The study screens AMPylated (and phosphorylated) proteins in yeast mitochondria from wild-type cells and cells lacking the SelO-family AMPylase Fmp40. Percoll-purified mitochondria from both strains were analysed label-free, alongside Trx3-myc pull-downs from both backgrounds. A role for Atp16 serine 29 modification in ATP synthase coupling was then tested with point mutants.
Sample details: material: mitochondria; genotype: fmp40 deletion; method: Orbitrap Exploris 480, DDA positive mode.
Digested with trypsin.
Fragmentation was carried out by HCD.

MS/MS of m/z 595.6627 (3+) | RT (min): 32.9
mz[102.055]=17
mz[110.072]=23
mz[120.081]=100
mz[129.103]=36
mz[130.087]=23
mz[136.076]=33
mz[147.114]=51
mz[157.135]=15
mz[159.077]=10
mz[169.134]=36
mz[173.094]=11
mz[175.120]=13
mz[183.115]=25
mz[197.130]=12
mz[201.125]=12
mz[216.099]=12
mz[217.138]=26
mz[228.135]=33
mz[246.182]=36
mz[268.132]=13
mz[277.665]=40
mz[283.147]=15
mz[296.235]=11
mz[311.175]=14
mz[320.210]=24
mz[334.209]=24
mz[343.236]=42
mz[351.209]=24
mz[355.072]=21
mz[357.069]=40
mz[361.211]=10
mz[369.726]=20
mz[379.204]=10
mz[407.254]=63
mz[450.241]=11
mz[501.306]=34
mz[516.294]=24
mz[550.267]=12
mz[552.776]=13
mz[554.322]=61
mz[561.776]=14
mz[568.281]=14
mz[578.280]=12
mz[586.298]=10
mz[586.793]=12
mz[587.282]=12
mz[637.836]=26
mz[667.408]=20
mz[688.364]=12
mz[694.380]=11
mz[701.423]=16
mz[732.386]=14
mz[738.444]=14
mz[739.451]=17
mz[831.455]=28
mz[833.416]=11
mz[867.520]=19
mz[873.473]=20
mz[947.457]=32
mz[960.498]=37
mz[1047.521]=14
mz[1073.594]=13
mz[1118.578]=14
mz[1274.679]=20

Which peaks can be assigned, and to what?
y1 147.114, y2 246.182, y3 343.236, y5 501.306, y7 701.423, y9 873.473, y10 960.498, y12 1118.578, b3 407.254, b4 554.322, b4²⁺ 277.665, b5 667.408, b5²⁺ 334.209, b6 738.444, b6²⁺ 369.726, b11²⁺ 586.298, y1-H2O 129.103, y1-NH3 130.087, b6-NH3²⁺ 361.211, internal AS 159.077, internal PV-CO 169.134, internal SI-H2O 183.115, internal PV 197.130, internal SI 201.125, immonium H 110.072, immonium F 120.081

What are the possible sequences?
RLHFLASSGDSISAPVK
Chance of being right: 0.99

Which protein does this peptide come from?
Mitochondrial inner membrane i-AAA protease supercomplex subunit MGR1 (MGR1, P25573), residues 320 to 336.

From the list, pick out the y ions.
y1, y2, y3, y5, y7, y9, y10 and y12.